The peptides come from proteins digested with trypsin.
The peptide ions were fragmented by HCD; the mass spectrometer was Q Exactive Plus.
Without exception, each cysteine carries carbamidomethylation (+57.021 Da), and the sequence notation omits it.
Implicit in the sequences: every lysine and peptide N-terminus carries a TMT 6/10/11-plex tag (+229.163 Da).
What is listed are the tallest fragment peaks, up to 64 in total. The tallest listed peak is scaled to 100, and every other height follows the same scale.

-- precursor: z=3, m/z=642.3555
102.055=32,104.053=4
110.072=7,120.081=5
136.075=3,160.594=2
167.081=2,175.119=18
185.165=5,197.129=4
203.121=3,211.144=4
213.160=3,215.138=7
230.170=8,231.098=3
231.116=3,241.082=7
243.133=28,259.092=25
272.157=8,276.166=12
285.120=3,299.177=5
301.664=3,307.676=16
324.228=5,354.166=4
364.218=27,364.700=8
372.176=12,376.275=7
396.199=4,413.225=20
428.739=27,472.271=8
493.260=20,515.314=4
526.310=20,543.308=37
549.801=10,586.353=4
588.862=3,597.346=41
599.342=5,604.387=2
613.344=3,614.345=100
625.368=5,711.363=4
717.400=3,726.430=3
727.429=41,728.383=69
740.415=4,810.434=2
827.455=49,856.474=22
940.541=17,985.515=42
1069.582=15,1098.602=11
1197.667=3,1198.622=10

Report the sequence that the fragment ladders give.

With m/z 642.3555 and charge 3+, the precursor has a neutral mass of 1924.045 Da.

We read the y series from the C-terminus, starting from water plus a proton (19.018):
y1 175.119: +156.101 = R
y2 276.166: +101.047 = T
y3 413.225: +137.059 = H
y4 526.310: +113.085 = L/I
y5 597.346: +71.036 = A
y6 728.383: +131.037 = M
y7 827.455: +99.072 = V
y8 940.541: +113.086 = L/I
y9 1069.582: +129.041 = E
y10 1198.622: +129.040 = E
Final y -> MH+: 726.43 = an unassigned stretch

From a start of one proton (1.007), the b ions read from the N-terminal end:
b 472.271: +471.264 = possibly N + Q, after taking off the terminal +229.16
b 543.308: +71.037 = A
b 614.345: +71.037 = A
b 727.429: +113.084 = L/I
b 856.474: +129.045 = E
b 985.515: +129.041 = E
b 1098.602: +113.087 = L/I
b 1197.667: +99.065 = V

Putting the steps together: (471.264 Da)AALEELVMALHTR. This is not a full sequence. L stands for leucine or isoleucine, which have the same mass.

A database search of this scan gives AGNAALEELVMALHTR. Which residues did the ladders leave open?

- (tmt)-AGN: calculated 471.264, observed 471.264
Total: 1924.040 Da calculated, 1924.045 Da from the precursor.

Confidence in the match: near certain, 99%
Matched peaks: 102.055 E immonium, 104.053 M immonium, 110.072 H immonium, 175.119 y1, 185.165 internal-LV-CO, 203.121 internal-VM-CO, 213.160 internal-LV, 215.138 internal-LE-CO, 230.170 tag ion, 231.098 internal-EE-CO, 231.116 internal-VM, 241.082 internal-EE-H2O, 243.133 internal-LE, 259.092 internal-EE, 276.166 y2, 299.177 y5²⁺, 354.166 internal-LEE-H2O, 364.700 y6²⁺, 372.176 internal-LEE, 396.199 y3-NH3, 413.225 y3, 472.271 b3, 515.314 a4, 526.310 y4, 543.308 b4, 586.353 a5, 597.346 y5, 614.345 b5, 711.363 y6-NH3, 727.429 b6, 728.383 y6, 810.434 y7-NH3, 827.455 y7, 856.474 b7, 940.541 y8, 985.515 b8, 1069.582 y9, 1098.602 b9, 1197.667 b10, 1198.622 y10